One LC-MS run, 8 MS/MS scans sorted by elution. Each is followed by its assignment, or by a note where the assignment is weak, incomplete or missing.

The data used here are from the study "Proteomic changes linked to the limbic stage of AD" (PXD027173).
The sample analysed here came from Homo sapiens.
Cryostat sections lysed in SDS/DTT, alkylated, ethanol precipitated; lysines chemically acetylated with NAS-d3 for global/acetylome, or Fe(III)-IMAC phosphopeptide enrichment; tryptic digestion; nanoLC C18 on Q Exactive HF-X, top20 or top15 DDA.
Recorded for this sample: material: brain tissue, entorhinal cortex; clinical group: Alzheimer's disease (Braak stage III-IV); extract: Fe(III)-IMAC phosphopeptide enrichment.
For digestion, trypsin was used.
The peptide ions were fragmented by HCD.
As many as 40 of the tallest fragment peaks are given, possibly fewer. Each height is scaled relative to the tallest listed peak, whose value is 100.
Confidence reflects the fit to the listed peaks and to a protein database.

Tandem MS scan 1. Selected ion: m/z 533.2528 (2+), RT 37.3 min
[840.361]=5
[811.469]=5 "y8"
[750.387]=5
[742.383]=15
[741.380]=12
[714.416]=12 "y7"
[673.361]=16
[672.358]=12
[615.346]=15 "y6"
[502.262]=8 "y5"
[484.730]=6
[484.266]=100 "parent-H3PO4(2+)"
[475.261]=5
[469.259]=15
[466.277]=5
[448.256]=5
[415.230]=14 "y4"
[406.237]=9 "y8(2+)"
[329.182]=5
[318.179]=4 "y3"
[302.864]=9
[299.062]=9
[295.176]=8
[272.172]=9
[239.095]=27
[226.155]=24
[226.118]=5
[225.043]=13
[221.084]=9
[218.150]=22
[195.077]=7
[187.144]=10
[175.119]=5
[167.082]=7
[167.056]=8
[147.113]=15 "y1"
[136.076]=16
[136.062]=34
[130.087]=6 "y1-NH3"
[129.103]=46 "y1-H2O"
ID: SS[Phospho]PVLSPGNK [0.80]; alternatively S[Phospho]SPVLSPGNK [0.20]
The doubt is over which residue is modified.
Source protein: Misshapen-like kinase 1 (MINK1, Q8N4C8); Residues: 777-786; Neutral mass: 1064.491 Da

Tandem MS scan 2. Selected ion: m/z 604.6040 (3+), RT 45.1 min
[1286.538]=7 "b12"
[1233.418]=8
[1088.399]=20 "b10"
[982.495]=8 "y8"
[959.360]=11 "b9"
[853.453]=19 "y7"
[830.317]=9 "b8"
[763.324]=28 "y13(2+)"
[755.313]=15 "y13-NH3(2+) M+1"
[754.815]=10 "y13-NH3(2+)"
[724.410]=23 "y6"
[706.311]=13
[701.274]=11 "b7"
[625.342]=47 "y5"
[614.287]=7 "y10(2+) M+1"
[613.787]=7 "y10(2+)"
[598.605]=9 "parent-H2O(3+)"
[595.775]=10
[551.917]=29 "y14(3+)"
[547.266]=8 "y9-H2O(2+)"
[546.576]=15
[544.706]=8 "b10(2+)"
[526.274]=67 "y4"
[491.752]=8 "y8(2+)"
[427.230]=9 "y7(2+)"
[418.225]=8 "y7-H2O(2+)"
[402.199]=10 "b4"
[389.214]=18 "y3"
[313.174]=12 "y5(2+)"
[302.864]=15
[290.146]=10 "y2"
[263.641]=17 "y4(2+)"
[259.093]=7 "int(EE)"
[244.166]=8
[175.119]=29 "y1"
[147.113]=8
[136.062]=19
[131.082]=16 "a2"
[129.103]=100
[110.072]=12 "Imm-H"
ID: SAKDS[Dehydrated]DDEEEVVHVDR [0.80]; alternatively SAKDSD[Dehydrated]DEEEVVHVDR [0.05]
The doubt is over which residue is modified.
Source protein: Syntaxin-1B (STX1B, P61266); Residues: 10-25; Neutral mass: 1810.790 Da

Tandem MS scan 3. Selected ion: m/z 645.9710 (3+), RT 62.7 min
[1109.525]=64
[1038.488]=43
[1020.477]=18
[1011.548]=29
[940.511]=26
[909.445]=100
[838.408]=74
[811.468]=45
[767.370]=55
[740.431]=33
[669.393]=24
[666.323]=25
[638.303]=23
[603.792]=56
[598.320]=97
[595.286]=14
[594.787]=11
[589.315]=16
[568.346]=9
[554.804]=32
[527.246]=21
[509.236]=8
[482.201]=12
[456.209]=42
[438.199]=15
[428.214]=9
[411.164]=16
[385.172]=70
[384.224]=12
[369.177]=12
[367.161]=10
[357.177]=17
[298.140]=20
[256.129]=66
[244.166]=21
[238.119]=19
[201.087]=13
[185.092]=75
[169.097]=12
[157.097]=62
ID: none found
Neutral mass: 1934.891 Da

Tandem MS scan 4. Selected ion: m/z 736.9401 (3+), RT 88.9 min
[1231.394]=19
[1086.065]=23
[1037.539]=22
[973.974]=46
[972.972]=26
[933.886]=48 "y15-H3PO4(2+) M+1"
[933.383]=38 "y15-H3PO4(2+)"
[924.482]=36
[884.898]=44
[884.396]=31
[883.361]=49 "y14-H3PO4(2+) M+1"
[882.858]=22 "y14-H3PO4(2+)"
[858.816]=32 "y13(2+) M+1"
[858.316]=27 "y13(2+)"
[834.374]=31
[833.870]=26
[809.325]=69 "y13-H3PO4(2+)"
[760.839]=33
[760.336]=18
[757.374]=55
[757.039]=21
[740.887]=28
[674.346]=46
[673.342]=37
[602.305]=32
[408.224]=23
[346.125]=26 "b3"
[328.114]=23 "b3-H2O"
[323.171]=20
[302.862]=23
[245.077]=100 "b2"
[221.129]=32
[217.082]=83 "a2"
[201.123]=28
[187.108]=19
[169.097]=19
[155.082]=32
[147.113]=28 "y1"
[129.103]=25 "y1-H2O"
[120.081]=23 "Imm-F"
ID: DETFGEYRS[Phospho]LES[Phospho]DNEEK picked at isotope +1 [0.60]; alternatively DETFGEY[Phospho]RSLES[Phospho]DNEEK picked at isotope +1 [0.20]
The doubt is over which residue is modified.
Source protein: Neural cell adhesion molecule L1 (L1CAM, P32004); Residues: 1170-1186; Neutral mass: 2207.798 Da (M+1 peak)

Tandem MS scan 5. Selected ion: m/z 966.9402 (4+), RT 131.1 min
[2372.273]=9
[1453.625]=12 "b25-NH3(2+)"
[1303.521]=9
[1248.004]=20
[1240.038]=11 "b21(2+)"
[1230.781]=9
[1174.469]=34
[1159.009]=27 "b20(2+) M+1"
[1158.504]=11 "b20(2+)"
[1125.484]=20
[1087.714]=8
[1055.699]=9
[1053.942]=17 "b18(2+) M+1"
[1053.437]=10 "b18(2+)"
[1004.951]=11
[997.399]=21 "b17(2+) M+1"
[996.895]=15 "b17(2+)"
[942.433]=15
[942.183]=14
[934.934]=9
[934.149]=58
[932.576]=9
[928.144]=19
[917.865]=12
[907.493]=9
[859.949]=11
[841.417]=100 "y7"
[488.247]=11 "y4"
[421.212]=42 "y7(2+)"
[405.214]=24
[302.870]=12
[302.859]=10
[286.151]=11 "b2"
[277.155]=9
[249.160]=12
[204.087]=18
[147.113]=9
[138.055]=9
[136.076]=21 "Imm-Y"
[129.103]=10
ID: RES[Phospho]KEQQEDSSATSFSDLPLYLDDTVPQQSPER picked at isotope +2 [0.15]; alternatively RESKEQQEDS[Phospho]SATSFSDLPLYLDDTVPQQSPER picked at isotope +2 [0.15]; alternatively RESKEQQEDSS[Phospho]ATSFSDLPLYLDDTVPQQSPER picked at isotope +2 [0.10]; alternatively RESKEQQEDSSATS[Phospho]FSDLPLYLDDTVPQQSPER picked at isotope +2 [0.10]
The doubt is over which residue is modified.
Neutral mass: 3863.732 Da (M+2 peak)

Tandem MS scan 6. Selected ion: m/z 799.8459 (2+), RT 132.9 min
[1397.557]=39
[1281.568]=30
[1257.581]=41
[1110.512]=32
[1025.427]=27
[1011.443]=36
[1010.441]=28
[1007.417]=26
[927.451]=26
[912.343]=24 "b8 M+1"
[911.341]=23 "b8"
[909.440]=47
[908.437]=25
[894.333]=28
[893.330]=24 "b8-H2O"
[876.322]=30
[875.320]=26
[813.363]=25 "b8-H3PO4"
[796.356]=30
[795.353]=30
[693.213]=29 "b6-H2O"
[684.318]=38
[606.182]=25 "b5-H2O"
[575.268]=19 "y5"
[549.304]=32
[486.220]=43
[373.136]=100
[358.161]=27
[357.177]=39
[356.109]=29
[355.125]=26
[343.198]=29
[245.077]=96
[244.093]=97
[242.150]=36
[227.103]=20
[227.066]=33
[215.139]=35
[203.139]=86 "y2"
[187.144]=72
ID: ETS[Phospho]PESSLIQDEIA [0.50]; alternatively ET[Phospho]SPESSLIQDEIA [0.05]
The doubt is over which residue is modified.
Neutral mass: 1597.677 Da

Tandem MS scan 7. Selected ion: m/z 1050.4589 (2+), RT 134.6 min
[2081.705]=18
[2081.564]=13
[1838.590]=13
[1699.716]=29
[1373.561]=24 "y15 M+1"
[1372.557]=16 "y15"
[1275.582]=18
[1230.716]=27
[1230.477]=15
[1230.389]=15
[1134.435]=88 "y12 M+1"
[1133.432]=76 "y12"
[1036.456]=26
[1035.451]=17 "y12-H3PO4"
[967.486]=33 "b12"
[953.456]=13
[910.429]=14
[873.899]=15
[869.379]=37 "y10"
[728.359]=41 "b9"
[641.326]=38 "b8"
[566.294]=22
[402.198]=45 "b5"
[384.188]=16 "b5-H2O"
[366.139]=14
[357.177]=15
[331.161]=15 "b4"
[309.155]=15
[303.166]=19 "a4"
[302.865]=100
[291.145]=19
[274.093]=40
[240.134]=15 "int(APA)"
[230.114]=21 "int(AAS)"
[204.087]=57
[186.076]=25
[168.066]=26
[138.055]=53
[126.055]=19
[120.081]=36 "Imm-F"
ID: SSGVAPAASPAAPS[Phospho]PGSSGGGGFF [0.90]
Mods: phosphorylation on S14; Chemical formula: C88H131N24O34P; Precursor mass error: +1.7 ppm; Source protein: Synapsin-1 (SYN1, P17600); Residues: 54-77; Neutral mass: 2098.903 Da; Stretches of unproven order: S1-V4, P6-A8, P10-A12, P13-S14, P15-F24

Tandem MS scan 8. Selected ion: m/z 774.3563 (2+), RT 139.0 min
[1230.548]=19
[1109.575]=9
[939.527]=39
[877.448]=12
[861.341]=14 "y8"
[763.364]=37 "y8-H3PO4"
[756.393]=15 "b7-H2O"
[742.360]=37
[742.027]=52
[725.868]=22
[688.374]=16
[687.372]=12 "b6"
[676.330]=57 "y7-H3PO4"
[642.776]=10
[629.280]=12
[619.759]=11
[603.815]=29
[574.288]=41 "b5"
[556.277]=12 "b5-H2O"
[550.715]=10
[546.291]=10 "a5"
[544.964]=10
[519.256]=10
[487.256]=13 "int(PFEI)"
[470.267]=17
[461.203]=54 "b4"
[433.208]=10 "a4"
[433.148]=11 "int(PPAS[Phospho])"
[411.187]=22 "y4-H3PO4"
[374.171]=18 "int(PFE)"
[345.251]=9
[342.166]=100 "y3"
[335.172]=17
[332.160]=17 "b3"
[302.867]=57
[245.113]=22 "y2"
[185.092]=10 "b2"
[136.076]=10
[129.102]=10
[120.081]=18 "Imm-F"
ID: SPFEIISPPAS[Phospho]PPE [0.95]
Mods: phosphorylation on S11; Chemical formula: C68H103N14O25P; Precursor mass error: +1.6 ppm; Source protein: Microtubule-associated protein 1A (MAP1A, P78559); Residues: 1791-1804; Neutral mass: 1546.698 Da; Stretches of unproven order: S1-P2, S7-S11, P13-E14